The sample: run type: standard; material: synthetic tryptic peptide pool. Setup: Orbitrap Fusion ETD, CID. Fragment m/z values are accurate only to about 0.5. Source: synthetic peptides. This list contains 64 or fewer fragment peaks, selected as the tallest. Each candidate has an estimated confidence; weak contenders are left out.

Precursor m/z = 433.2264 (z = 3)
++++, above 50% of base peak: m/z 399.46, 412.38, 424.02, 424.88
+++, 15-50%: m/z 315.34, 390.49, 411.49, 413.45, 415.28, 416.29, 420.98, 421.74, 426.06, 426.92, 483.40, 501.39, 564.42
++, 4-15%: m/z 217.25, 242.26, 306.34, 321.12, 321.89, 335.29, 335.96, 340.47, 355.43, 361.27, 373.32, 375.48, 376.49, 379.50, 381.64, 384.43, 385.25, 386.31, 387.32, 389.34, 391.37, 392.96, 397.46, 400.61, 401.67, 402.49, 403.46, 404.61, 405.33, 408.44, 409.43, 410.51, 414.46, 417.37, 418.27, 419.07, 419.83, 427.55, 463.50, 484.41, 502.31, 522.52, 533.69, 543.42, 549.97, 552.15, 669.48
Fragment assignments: no assignments
Sequences that fit: no peptide assigned